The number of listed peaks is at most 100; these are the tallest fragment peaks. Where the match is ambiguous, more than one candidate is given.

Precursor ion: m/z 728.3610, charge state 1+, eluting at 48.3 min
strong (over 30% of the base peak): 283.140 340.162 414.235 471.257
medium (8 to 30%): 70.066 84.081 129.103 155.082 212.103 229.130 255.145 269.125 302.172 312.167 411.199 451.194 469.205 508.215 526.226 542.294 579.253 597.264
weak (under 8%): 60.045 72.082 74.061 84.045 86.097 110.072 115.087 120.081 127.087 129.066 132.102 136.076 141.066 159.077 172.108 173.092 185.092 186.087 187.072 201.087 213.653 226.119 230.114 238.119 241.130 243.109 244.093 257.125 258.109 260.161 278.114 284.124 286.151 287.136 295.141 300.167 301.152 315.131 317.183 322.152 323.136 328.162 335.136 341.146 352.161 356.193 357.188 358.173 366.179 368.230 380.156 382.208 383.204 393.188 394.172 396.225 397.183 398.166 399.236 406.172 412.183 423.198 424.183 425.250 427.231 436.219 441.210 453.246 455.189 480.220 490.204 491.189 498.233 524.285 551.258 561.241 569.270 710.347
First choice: GEAGPGGAL, 99%
Modifications: none
Calculated monoisotopic mass: 727.3501 Da
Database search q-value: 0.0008
Species: Homo sapiens
Order not fixed by the main ion series: G1-E2
Marked peaks: y1 132.102, y3 260.161, y4 317.183, y5 414.235, y6 471.257, y7 542.294, b2 187.072, b3 258.109, b4 315.131, b5 412.183, b6 469.205, b7 526.226, b8 597.264, b5-H2O 394.172, b6-H2O 451.194, b7-H2O 508.215, b8-H2O 579.253, a2 159.077, a3 230.114, a4 287.136, a6 441.210, a7 498.233, a8 569.270, parent-H2O 710.347, int(GGA) 186.087, int(GPG) 212.103, int(AGP) 226.119, int(GPGG) 269.125, int(AGPG) 283.140, imm(P) 70.066, imm(E-H2O) 84.045, imm(L/I) 86.097

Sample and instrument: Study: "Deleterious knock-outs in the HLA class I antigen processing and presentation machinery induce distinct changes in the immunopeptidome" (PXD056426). The sample originates from Homo sapiens. Experimental condition: strain: HAP1; material: cultured cells; extract: HLA class I immunopeptides (W6/32 immunoprecipitation). The peptides under study were measured in the absence of a protease digestion step. Instrument: Q Exactive HF; fragmentation: HCD.